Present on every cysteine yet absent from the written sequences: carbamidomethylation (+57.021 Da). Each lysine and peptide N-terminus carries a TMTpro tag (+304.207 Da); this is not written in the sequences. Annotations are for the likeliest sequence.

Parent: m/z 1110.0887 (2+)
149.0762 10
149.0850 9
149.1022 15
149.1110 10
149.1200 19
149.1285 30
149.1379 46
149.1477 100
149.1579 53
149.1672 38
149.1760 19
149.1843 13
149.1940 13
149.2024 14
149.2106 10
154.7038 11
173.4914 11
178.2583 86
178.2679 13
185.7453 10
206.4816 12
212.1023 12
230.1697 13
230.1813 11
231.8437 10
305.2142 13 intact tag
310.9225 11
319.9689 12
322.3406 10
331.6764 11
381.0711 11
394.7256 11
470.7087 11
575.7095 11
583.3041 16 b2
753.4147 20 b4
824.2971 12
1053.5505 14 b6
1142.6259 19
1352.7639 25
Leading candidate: YDGIHYLDIVDCK - 0.90
Mods: only the fixed ones | Elemental formula: C88[13C]14H157N19[15N]4O29S | Calculated mass: 2218.1589 Da | Intensity explained: 8% | Backbone bonds with an ion: 3 of 12 | Source protein: Titin (Ttn, A2ASS6) | Position in protein: 1897-1909 | Measured neutral mass: 2218.163 Da | Residues the ladder does not order: Y1-D2, G3-I4, H5-Y6, L7-K13

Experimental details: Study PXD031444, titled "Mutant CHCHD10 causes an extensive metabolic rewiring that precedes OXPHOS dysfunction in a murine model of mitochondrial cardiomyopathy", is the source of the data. Species sampled: Mus musculus. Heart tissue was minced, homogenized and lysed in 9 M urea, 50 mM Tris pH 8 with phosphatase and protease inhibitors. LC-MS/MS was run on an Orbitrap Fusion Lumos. Experimental condition: material: heart. For digestion, trypsin was used. Peptides were fragmented with HCD and the spectra were recorded on Orbitrap Fusion Lumos.